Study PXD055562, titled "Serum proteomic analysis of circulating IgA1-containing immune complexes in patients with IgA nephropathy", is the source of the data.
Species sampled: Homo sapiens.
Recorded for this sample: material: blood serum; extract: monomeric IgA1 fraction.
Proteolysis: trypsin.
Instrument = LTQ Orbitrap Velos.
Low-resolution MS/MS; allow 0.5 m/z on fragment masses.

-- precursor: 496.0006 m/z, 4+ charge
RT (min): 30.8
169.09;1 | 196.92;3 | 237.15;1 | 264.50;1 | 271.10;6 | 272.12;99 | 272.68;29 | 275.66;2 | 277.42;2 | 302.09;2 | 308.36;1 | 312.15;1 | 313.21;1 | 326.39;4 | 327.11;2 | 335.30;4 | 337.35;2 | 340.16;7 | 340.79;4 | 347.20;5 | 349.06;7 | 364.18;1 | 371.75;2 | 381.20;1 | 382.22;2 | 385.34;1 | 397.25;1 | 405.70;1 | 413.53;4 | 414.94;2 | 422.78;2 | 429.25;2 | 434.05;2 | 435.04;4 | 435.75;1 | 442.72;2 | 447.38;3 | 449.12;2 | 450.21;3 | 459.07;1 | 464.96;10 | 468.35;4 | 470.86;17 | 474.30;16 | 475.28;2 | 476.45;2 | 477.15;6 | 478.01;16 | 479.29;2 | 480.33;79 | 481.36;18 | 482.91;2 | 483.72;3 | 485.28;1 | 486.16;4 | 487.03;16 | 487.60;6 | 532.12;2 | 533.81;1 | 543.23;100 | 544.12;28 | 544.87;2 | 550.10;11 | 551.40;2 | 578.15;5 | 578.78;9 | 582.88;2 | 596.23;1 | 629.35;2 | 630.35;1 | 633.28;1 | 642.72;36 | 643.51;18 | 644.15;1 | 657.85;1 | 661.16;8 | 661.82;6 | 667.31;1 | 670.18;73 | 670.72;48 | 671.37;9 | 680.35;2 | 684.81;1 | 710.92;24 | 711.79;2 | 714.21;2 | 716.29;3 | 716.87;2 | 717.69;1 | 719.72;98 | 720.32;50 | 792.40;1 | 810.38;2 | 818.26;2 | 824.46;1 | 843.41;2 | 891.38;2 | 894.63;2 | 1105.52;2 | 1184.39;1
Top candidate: HVPDTFEGHFDGVPVISK (very strong)
Modified residues: none | Chemical formula: C91H133N23O27 | Error: -0.4 ppm | Intensity explained: 60% | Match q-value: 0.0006 | From protein: Inter-alpha-trypsin inhibitor heavy chain H2 (ITIH2, P19823) | Position in protein: 225-242 | Precursor neutral mass: 1979.973 Da | Cleavage: one end was not made by the enzyme | Order not fixed by the main ion series: H1-D4, G8-G12, P14-V15, I16-K18
Fragment assignments: 347.20: y3 +ISK | 543.23: y5 +PV | 272.12: y5^2 | 578.78: y11^2 | 642.72: y12^2 +E | 716.29: y13^2 +F | 478.01: y13^3 | 449.12: b4 | 275.66: b5^2 +T | 349.06: b6^2 +F | 670.18: b12^2 | 719.72: b13^2 +V | 480.33: b13^3 | 532.12: b5-H2O | 710.92: b13-H2O^2 | 474.30: b13-H2O^3 | 544.12: y5 isotope